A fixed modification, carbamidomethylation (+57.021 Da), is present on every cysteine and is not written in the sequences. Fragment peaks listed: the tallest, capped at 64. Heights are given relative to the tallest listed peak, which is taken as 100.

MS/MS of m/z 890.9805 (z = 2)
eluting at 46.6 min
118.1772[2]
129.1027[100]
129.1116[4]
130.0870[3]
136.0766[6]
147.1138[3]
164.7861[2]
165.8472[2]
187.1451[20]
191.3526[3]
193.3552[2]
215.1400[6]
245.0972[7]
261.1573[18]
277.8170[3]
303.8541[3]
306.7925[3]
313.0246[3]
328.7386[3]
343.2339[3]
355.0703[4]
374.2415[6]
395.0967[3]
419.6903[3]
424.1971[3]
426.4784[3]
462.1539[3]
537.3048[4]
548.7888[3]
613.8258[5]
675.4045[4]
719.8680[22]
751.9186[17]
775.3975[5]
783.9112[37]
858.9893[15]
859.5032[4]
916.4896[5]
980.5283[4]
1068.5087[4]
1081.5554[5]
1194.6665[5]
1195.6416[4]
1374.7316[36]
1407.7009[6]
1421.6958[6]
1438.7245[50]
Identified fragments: y1 (147.1138); y2 (261.1573); y3 (374.2415); y4 (537.3048); y9 (1081.5554); y12 (1438.7245); y12^2 (719.8680); y13^2 (783.9112); b2 (215.1400); b3 (343.2339); b8 (916.4896); b12 (1407.7009); y1-H2O (129.1027); y1-NH3 (130.0870); y12-CH4SO (1374.7316); y12-NH3 (1421.6958); y13-CH4SO^2 (751.9186); y13-NH3^2 (775.3975); b11-H2O^2 (613.8258); a2 (187.1451); int PM(ox) (245.0972); Y immonium (136.0766)
Top candidate: TIKPM(ox)LTDLNTYLNK
ID confidence: very strong
Modified residues: oxidation on M5; Molecular formula: C79H133N19O25S; Precursor error: +1.3 ppm; Share of listed intensity explained: 79%; Bonds covered: 8 of 14; Source protein: PRKCA-binding protein (PICK1, Q9NRD5); Position in protein: 227-241

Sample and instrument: Species sampled: Homo sapiens. The sample was digested using trypsin. Fragmentation | HCD.